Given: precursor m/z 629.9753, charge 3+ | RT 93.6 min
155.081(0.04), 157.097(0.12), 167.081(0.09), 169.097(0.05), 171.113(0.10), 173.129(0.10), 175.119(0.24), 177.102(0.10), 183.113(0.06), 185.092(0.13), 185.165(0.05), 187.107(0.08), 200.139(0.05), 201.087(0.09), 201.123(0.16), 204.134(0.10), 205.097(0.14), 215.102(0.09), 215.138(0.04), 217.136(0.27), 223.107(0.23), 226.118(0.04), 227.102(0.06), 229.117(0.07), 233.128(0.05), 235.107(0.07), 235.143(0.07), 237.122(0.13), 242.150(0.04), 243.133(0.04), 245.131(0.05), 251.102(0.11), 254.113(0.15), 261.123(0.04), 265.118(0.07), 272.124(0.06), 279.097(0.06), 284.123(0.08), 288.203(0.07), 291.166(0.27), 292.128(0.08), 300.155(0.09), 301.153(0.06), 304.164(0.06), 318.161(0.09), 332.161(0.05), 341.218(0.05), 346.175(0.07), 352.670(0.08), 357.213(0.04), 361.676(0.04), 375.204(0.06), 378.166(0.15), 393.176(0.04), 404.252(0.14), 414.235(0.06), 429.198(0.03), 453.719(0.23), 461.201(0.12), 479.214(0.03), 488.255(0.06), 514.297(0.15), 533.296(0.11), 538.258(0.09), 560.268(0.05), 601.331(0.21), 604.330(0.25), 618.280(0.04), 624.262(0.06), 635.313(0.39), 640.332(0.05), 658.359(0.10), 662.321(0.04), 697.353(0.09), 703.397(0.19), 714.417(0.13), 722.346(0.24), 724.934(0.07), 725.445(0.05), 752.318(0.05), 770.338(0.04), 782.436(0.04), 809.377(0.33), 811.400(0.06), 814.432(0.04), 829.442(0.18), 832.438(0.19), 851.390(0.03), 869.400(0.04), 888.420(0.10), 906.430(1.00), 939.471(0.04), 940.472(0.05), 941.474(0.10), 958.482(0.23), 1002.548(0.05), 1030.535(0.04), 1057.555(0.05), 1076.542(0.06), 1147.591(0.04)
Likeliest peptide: VDYVTYAGLPSSPYAER (98%)
Calculated mass: 1886.9050 Da | Bond coverage: 11 of 16 | Observed mass: 1886.904 Da | Stretches of unproven order: V1-D2, V4-A7, Y14-A15
Ion assignments: 175.119 -> y1; 187.107 -> a2; 215.102 -> b2; 242.150 -> AGL internal; 254.113 -> PSS-H2O internal; 261.123 -> y4-NH3++; 272.124 -> PSS internal; 292.128 -> YAG internal; 304.164 -> y2; 318.161 -> y5++; 332.161 -> PYA internal; 352.670 -> y6-H2O++; 361.676 -> y6++; 378.166 -> b3; 393.176 -> TYAG internal; 453.719 -> y8++; 461.201 -> PYAE internal; 479.214 -> DYVT internal; 538.258 -> y4; 560.268 -> b5-H2O; 635.313 -> y5; 722.346 -> y6; 809.377 -> y7; 851.390 -> b8-H2O; 869.400 -> b8; 888.420 -> y8-H2O; 906.430 -> y8; 1076.542 -> y10

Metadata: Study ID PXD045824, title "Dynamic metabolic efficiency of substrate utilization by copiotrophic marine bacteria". Species in the dataset: Alteromonas macleodii and Ruegeria pomeroyi DSS-3. Protease: trypsin. The instrument was Orbitrap Fusion.